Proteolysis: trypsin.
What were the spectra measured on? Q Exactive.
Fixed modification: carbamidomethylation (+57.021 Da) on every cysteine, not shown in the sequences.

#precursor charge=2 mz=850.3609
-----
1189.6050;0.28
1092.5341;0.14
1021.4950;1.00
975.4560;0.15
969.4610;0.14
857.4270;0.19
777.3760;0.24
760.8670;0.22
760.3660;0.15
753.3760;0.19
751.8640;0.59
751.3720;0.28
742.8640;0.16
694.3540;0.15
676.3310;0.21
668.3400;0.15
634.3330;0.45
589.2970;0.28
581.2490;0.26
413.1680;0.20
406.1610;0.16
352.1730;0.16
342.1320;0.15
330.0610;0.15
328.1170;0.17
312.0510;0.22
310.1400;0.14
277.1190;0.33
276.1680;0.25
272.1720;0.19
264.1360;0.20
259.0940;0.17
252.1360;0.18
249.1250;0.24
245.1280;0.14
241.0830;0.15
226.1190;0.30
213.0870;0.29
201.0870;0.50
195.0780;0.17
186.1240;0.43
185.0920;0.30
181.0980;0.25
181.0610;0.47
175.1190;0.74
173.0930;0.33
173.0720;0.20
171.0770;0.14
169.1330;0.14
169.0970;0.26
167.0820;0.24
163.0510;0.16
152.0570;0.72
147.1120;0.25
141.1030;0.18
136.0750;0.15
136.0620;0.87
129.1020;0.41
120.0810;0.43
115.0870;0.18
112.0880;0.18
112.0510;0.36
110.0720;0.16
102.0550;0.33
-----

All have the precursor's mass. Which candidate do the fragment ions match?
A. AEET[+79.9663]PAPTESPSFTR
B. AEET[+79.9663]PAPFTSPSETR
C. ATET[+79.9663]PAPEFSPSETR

Final answer: B, AEET[+79.9663]PAPFTSPSETR.

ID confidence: almost certain
Peak annotations: imm(E) = 102.0550, imm(R-NH3) = 112.0880, imm(F) = 120.0810, a2 = 173.0930, y1 = 175.1190, b2 = 201.0870, y2 = 276.1680, b4-H3PO4 = 413.1680, b6-H3PO4 = 581.2490, y5 = 589.2970, y6 = 676.3310, y7 = 777.3760, y9 = 1021.4950, y10 = 1092.5341, y11 = 1189.6050